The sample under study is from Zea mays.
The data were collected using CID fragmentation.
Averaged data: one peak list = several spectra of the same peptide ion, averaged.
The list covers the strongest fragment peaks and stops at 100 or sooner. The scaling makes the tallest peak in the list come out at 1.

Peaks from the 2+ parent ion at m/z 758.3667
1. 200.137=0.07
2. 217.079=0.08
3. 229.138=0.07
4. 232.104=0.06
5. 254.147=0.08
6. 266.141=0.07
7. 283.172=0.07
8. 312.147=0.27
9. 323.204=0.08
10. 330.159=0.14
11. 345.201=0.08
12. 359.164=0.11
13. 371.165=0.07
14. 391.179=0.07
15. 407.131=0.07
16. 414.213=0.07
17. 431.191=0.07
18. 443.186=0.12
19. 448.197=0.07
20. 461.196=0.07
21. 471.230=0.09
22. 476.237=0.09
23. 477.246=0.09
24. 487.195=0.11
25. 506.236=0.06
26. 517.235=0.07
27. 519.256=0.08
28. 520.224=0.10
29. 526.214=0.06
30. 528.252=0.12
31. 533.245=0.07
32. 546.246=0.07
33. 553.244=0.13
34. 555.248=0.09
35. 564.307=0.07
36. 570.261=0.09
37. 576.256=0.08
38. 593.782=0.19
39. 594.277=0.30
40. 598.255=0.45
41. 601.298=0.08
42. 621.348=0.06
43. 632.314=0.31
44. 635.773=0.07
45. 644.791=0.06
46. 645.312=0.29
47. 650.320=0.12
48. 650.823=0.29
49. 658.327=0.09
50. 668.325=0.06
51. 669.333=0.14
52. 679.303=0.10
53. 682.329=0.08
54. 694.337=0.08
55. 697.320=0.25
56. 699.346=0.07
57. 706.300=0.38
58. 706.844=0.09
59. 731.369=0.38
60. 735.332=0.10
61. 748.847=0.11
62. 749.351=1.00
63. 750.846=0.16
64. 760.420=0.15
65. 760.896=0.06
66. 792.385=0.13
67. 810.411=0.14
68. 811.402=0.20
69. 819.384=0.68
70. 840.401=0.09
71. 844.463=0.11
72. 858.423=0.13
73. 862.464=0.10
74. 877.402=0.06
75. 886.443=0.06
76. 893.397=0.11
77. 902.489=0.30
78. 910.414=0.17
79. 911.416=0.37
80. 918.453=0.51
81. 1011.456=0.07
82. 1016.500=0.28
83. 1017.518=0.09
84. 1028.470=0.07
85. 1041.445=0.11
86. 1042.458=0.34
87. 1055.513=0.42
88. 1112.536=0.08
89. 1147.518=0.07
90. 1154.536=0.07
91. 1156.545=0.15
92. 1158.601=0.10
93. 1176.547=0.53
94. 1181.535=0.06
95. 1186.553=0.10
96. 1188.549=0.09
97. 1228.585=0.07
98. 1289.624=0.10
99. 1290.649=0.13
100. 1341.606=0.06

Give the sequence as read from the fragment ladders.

The precursor has m/z 758.3667 and charge 2+, which gives a neutral mass of 1514.719 Da.

Stepping through the y ions from the C-terminus, beginning from water plus a proton (19.018):
y(n) 391.179: +372.161 = maybe W + W
y(n) 520.224: +129.045 = E
y(n) 706.300: +186.076 = W
y(n) 819.384: +113.084 = L/I
y(n) 918.453: +99.069 = V
y(n) 1055.513: +137.060 = H
y(n) 1186.553: +131.040 = M
Intact peptide (MH+) less the final y ion: 329.17 = a gap that this step does not resolve

Beginning at a proton (1.007), read the b ions from the N-terminus:
b2 217.079: +216.072 = a gap consistent with D + T, or E + S
b3 330.159: +113.080 = L/I
b4 461.196: +131.037 = M
b5 598.255: +137.059 = H
b6 697.320: +99.065 = V
b7 810.411: +113.091 = L/I
b(n) 1341.606: +531.195 = a gap that this step does not resolve
End of the b ladder to MH+ - H2O: 156.11 = R

From b 1341.606, y 391.179 and the neutral mass: 216.05 = a gap that this step does not resolve

These singly charged ions give only part of the sequence: [216.072]LMHVLWE[216.05]R. Mass does not tell L from I, so L stands for either.

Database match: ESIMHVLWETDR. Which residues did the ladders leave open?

216.072 = ES (calculated 216.075)
216.05 = TD (calculated 216.075)
The peptide's calculated mass is 1514.719 Da.

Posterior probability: 0.99
Ions assigned:
- 217.079: b2+
- 312.147: b3-H2O+
- 330.159: b3+
- 391.179: y3+
- 443.186: b4-H2O+
- 461.196: b4+
- 519.256: y8-H2O++
- 520.224: y4+
- 528.252: y8++
- 570.261: a5+
- 593.782: y9++
- 598.255: b5+
- 650.320: y10++
- 669.333: a6+
- 679.303: b6-H2O+
- 697.320: b6+
- 706.300: y5+
- 749.351: prec-H2O++
- 792.385: b7-H2O+
- 810.411: b7+
- 819.384: y6+
- 918.453: y7+
- 1055.513: y8+
- 1186.553: y9+
- 1341.606: b11+